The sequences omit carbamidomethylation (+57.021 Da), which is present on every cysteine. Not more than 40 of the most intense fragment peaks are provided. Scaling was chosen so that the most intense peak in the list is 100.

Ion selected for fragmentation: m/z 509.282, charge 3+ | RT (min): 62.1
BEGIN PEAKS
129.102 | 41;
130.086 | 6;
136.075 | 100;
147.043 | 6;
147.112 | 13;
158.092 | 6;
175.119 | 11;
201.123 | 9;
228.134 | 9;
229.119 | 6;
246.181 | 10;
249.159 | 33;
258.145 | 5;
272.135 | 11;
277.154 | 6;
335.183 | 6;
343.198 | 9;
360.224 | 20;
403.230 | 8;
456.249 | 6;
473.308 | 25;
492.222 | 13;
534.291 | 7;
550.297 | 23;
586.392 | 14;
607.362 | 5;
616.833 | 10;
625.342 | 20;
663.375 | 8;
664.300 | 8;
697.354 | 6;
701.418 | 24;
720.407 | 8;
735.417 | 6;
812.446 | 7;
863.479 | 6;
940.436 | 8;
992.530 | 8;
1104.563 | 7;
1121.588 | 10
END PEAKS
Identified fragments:
- 129.102: y1-H2O
- 130.086: y1-NH3
- 136.075: immonium Y
- 147.112: y1
- 228.134: internal LN
- 229.119: internal DL
- 246.181: y2
- 249.159: a2
- 258.145: internal KE
- 277.154: b2
- 343.198: y3-NH3
- 360.224: y3
- 473.308: y4
- 534.291: b4
- 586.392: y5
- 616.833: y10-NH3(2+)
- 625.342: y10(2+)
- 697.354: b5
- 701.418: y6
- 812.446: y7-NH3
- 940.436: b7
- 1104.563: y9-NH3
- 1121.588: y9
Peptide call: YLKEYQDLLNVK, high, 99%
Formula: C71H112N16O21 | Protein: Neurofilament light polypeptide (Nefl, P08551) | Neutral mass: 1524.824 Da | Residues the ladder does not order: Y1-L2
Looks chimeric with: SIVHAVQAGIFVER (3+), giving y1 175.119, b2 201.123, y3 403.230, y4 550.297, y6 720.407, b7 735.417

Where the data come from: Source organism: Mus musculus. The sample: strain: C57; material: sensorimotor cortex homogenate; treatment: monomeric alpha-synuclein (control); time: 3 months post-injection; extract: phosphopeptide enrichment (PolyMAC). The sample was digested using trypsin. Spectra from Orbitrap Fusion Lumos, fragmentation method HCD.